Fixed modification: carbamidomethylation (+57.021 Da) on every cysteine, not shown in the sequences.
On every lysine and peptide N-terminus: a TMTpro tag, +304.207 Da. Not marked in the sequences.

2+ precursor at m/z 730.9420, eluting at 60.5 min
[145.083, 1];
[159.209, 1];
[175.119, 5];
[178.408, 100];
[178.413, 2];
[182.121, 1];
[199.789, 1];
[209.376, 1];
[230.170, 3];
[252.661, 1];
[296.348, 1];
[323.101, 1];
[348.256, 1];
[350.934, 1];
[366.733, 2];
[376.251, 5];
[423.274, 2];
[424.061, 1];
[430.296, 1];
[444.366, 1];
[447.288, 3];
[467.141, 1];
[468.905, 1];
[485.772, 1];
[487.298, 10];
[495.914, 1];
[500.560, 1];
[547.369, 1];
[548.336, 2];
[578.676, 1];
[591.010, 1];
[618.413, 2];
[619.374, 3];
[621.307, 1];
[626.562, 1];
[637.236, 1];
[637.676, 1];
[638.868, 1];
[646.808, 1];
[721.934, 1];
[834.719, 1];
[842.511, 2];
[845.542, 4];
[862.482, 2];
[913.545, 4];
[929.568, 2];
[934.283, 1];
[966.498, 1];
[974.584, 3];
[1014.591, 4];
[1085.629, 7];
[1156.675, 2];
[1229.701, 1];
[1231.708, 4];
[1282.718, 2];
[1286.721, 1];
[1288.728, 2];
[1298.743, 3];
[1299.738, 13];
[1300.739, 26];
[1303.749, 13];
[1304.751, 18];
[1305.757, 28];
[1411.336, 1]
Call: AATALLEAGLAR
Confidence: firm
Mods: only the fixed ones
Mass error: +0.8 ppm
Matched intensity: 17%
Bonds covered: 7 of 11
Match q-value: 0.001
Peak annotations: 175.119 y1, 348.256 a1, 376.251 b1, 447.288 b2, 487.298 y5, 548.336 b3, 619.374 b4, 721.934 parent-H2O++, 842.511 y8, 845.542 b6, 913.545 y9, 974.584 b7, 1014.591 y10, 1085.629 y11

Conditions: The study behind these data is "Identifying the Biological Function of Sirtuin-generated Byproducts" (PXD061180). Sampled organism(s): Homo sapiens. Recorded for this sample: strain: HCT116; material: cell lysate; extract: soluble fraction after 48-58 °C heat gradient; multiplexed treatments: water control, O-acetyl-ADP-ribose, ADP-ribose, nicotinamide, NAD, AMP (1 mM each). Digestion was done with trypsin. Run on Orbitrap Fusion Lumos, fragmented with HCD.